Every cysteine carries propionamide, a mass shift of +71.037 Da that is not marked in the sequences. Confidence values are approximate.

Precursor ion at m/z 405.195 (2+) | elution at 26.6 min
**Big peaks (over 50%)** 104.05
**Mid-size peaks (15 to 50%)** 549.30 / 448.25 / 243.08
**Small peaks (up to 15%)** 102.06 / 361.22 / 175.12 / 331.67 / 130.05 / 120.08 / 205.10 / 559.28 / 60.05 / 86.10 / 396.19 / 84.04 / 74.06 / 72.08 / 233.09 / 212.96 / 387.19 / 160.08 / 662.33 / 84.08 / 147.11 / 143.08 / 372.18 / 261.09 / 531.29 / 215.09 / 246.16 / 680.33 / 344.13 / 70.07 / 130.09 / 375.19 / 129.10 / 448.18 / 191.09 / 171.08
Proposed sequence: [Acetyl]-SMTSSVR (very high)
Modifications: acetylation on the N-terminus
Molecular formula: C31H56N10O13S
Matched intensity: 77%
Cleavages seen: 5 of 6
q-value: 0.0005
Source protein: CDGSH iron-sulfur domain-containing protein 1 (CISD1, Q3ZBU2)
Protein positions: 2-8
Taxon: Bos taurus
Neutral mass: 808.375 Da
Residues whose order the peaks leave open: S5-V6
Ions assigned: 60.05 (immonium S), 72.08 (immonium V), 74.06 (immonium T), 102.06 (a1), 104.05 (immonium M), 130.05 (b1), 175.12 (y1), 233.09 (a2), 243.08 (b2-H2O), 261.09 (b2), 331.67 (y6-H2O++), 344.13 (b3-H2O), 361.22 (y3), 375.19 (internal TSSV), 396.19 (p-H2O++), 448.25 (y4), 531.29 (y5-H2O), 549.30 (y5), 662.33 (y6-H2O), 680.33 (y6)

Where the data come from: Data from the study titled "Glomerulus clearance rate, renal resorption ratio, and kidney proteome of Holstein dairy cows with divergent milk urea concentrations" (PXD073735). The material is from Bos taurus. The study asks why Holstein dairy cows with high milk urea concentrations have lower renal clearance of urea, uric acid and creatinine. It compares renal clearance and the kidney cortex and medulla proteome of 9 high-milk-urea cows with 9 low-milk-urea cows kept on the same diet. Experimental condition: strain: German Holstein; material: kidney cortex and medulla; medium: total mixed ration, 15% crude protein. Proteins were digested with trypsin. The instrument in this experiment was Q Exactive HF.